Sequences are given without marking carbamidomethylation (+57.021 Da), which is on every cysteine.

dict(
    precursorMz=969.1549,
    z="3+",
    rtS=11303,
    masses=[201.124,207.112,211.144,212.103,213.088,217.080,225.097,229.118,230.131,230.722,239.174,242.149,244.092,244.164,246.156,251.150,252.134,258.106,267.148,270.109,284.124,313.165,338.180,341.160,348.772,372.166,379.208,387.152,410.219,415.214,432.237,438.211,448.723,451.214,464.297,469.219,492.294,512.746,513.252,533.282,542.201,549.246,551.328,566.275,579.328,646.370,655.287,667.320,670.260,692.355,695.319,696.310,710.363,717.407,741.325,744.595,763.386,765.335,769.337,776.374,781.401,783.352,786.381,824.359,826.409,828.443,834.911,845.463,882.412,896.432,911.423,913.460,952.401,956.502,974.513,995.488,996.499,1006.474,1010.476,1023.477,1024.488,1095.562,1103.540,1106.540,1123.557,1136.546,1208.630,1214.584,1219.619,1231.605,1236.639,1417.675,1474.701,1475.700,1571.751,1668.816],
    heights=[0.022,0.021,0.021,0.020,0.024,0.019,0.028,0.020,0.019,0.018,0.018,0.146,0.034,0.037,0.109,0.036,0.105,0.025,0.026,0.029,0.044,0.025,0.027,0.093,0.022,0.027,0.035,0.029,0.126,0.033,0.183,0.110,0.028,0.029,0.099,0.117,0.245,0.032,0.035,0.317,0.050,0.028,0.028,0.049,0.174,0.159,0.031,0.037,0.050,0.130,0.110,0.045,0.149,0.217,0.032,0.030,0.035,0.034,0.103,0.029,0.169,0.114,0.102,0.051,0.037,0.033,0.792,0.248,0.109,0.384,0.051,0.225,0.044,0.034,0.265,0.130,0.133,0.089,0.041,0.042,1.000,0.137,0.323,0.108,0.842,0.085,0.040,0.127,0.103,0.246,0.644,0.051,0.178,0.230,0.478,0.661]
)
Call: LQIHSMADQVLPPGWQEEQAITWAR at M+1 [high]
PTMs: none
Molecular formula: C130H198N36O38S
Theoretical neutral mass: 2903.4388 Da
Intensity explained: 85%
Bond coverage: 21 of 24
Protein's organism: Homo sapiens
Order not fixed by the main ion series: L1-Q2, I3-H4, A24-R25
Explained peaks:
211.144	internal-LP
225.097	internal-HS
242.149	b2
244.092	internal-DQ
246.156	y2
251.150	internal-IH
252.134	internal-PPG
258.106	internal-QE
267.148	y4^2
338.180	internal-IHS
341.160	internal-PGW
372.166	internal-GWQ
379.208	internal-QIH
387.152	internal-QEE
415.214	y3-NH3
432.237	y3
438.211	internal-PPGW
448.723	b8^2
464.297	a4
469.219	internal-IHSM
492.294	b4
512.746	b9^2
513.252	b9^2+i
533.282	y4
551.328	a5
566.275	internal-PPGWQ
579.328	b5
646.370	y5
692.355	b6-H2O
695.319	internal-PPGWQE
710.363	b6
717.407	y6
763.386	b7-H2O
781.401	b7
786.381	y13^2
826.409	y14-NH3^2
828.443	y7-NH3
834.911	y14^2
845.463	y7
896.432	b8
956.502	y8-H2O
974.513	y8
996.499	y17-NH3^2
1006.474	b9-H2O
1024.488	b9
1095.562	a10
1103.540	y9
1106.540	b10-NH3
1123.557	b10
1214.584	y10-NH3
1219.619	b11-NH3
1231.605	y10
1236.639	b11
1417.675	y11
1474.701	y12
1475.700	y12+i
1571.751	y13
1668.816	y14

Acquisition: Origin (species): Homo sapiens. The protein sample was treated with trypsin for digestion. Note that fragmentation was by HCD.